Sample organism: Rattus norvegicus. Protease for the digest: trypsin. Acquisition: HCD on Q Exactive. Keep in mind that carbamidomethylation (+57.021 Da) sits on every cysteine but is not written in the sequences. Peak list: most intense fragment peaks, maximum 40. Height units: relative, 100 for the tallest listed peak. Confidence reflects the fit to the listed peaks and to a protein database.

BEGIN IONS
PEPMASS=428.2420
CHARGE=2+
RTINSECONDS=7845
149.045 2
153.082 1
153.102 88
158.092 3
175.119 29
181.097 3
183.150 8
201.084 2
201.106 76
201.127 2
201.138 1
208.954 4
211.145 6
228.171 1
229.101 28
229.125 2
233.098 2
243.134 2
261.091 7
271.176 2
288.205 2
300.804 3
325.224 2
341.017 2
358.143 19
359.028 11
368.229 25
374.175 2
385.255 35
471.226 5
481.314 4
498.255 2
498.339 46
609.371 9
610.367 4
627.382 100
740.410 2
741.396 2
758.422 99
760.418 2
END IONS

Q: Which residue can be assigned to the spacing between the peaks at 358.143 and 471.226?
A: The gap comes to 113.083. The residue that fits is leucine or isoleucine (L/I), residue mass 113.084.

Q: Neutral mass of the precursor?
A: A neutral mass of 854.469 Da follows from (m/z − 1.00728) × 2.

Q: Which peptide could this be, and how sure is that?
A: {"[+42.0106]-MPSLPLR": 0.99}

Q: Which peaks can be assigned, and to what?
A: 175.119 (y1+), 288.205 (y2+), 385.255 (y3+), 498.339 (y4+), 358.143 (b3+), 471.226 (b4+), 158.092 (y1-NH3+), 271.176 (y2-NH3+), 368.229 (y3-NH3+), 481.314 (y4-NH3+)